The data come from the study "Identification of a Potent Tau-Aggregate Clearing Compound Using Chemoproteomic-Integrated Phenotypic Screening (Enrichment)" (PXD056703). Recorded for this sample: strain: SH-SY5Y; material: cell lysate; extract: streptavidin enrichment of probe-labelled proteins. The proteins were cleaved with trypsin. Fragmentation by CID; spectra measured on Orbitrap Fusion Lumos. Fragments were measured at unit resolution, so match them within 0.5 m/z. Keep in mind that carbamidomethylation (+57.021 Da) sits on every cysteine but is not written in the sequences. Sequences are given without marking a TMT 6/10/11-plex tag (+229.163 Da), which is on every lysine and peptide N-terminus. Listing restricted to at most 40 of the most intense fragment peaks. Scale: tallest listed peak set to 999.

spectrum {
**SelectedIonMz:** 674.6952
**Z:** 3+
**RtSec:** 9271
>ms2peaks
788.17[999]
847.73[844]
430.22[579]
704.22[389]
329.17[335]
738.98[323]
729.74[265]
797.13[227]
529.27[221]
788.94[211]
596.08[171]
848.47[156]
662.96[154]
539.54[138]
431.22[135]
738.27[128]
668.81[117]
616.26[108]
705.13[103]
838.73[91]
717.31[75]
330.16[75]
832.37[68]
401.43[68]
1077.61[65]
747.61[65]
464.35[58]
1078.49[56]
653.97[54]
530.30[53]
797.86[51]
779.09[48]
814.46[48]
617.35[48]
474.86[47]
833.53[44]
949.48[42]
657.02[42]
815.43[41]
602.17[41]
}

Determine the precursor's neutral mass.
2021.064 Da. Working: subtract the proton mass 1.00728 from the m/z, then multiply by 3.

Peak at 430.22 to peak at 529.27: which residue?
The gap comes to 99.05. The residue that fits is valine (V), residue mass 99.07.

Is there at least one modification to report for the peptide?
No, none to report.

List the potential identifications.
VLFDPFELDTSVTPGR
How sure: 0.99

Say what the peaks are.
y3 or b1: 329.17
y4: 430.22
y4 isotope: 431.22
y9-H2O^2: 464.35
y5: 529.27
y5 isotope: 530.30
b7^2: 539.54
b8^2: 596.08
y6: 616.26
y6 isotope: 617.35
precursor-H2O^3: 668.81
b10^2: 704.22
b11-H2O^2: 738.27
b12-H2O^2: 788.17
b12^2: 797.13
y8: 832.37
y8 isotope: 833.53
b13^2 or y15^2: 847.73
b7: 1077.61
b7 isotope: 1078.49

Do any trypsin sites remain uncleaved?
No site was missed.